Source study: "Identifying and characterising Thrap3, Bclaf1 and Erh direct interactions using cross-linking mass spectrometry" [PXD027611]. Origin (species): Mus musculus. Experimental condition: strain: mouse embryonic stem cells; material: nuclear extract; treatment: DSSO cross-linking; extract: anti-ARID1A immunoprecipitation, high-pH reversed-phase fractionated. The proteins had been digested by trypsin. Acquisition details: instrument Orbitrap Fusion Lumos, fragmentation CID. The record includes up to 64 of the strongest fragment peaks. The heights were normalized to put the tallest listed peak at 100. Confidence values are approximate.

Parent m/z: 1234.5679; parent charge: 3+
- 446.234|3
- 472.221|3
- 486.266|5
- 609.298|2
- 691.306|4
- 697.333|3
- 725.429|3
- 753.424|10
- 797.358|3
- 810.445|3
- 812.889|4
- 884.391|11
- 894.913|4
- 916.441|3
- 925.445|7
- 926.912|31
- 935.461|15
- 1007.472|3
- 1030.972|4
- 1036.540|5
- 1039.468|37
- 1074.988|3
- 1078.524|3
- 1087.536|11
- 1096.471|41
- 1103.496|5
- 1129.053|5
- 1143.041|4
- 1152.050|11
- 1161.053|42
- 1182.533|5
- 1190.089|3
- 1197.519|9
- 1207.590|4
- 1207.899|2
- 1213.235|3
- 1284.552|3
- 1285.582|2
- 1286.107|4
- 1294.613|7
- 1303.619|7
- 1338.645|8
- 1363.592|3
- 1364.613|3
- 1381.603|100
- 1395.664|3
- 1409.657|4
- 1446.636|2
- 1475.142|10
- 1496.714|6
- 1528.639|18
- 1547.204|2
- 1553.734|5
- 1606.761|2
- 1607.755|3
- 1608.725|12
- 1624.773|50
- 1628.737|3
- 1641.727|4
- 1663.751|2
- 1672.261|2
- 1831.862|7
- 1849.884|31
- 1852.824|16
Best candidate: VRTEPGIGPEGNMGTGAPQPNLM(+15.99)PSTPDSGMYSPSR - confident, 99%
Formula: C154H245N45O55S3
Share of listed intensity explained: 93%
Backbone bonds with an ion: 21 of 35
Protein: AT-rich interactive domain-containing protein 1A (Arid1a, A2BH40)
Residues: 1289-1324
Order not fixed by the main ion series: V1-E4, P5-I7, P9-E10, G11-M13, P18-Q19, P20-N21, P27-D28, G30-M31, P34-R36
Fragment assignments:
y4	446.234
y5	609.298
y7	797.358
y8	884.391
y10	1096.471
y11	1197.519
y12	1284.552
y13	1381.603
y13 2+	691.306
y14	1528.639
y15	1641.727
y17	1852.824
y17 2+	926.912
y19 2+	1039.468
y20 2+	1074.988
y21 2+	1103.496
y23 2+	1182.533
y28 2+	1446.636
y29 2+	1475.142
y32 2+	1608.725
b4	486.266
b7	753.424
b8	810.445
b10	1036.540
b13	1338.645
b14	1395.664
b15	1496.714
b16	1553.734
b17	1624.773
b17 2+	812.889
b19	1849.884
b19 2+	925.445
b22 2+	1087.536
b23 2+	1161.053
b26 2+	1303.619
b28 2+	1409.657
b31 2+	1547.204
b32 2+	1628.737
b33 2+	1672.261
y13-H2O	1363.592
y17-CH4SO 2+	894.913
y19-CH4SO 2+	1007.472
b17-H2O	1606.761
b17-NH3	1607.755
b19-H2O	1831.862
b19-H2O 2+	916.441
b22-H2O 2+	1078.524
b23-H2O 2+	1152.050
b26-H2O 2+	1294.613
b33-NH3 2+	1663.751
a7	725.429
prec-CH4SO 3+	1213.235
internal PNLM(+15.99)	472.221
internal PQPNLM(+15.99)	697.333